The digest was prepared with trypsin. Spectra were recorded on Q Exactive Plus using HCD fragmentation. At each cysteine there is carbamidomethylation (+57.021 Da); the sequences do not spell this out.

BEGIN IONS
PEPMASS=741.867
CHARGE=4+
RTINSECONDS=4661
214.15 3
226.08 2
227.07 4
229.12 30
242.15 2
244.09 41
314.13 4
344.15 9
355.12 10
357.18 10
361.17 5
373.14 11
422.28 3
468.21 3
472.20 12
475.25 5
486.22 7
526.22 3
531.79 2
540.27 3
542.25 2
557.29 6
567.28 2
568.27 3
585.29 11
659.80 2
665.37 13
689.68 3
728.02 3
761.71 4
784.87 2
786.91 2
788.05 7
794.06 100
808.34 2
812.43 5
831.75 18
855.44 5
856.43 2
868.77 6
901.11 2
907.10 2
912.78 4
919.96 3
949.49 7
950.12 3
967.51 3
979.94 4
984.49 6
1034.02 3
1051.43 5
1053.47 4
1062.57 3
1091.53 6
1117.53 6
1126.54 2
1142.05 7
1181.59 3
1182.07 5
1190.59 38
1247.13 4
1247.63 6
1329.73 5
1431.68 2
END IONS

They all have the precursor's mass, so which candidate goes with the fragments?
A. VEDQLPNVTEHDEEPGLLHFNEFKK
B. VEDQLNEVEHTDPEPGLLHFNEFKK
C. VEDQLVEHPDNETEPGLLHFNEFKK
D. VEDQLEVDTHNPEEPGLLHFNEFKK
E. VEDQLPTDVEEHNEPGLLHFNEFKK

Option E: VEDQLPTDVEEHNEPGLLHFNEFKK. b and y ions matched: 19 for A, 17 for B, 17 for C, 17 for D and 25 for E.

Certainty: 0.99
Marked peaks:
214.15	internal-QL-28
229.12	b2
242.15	internal-QL
244.09	internal-DQ
314.13	internal-PTD
344.15	b3
355.12	internal-EDQ-18
357.18	internal-DQL
373.14	internal-EDQ
422.28	y3
472.20	b4
475.25	y7^2
486.22	internal-EDQL
531.79	y8^2
542.25	internal-PTDVE
557.29	a5
567.28	b5-18
568.27	b5-17
585.29	b5
689.68	y17^3
728.02	y18^3
761.71	y19^3
794.06	y20^3
812.43	y6
831.75	y21^3
855.44	y14^2
912.78	y23^3
919.96	y15^2
949.49	y7
984.49	y16^2
1034.02	y17^2
1062.57	y8
1091.53	y18^2
1142.05	y19^2
1181.59	y20-18^2
1182.07	y20-17^2
1190.59	y20^2
1247.13	y21^2
1247.63	y21^2 13C
1329.73	y11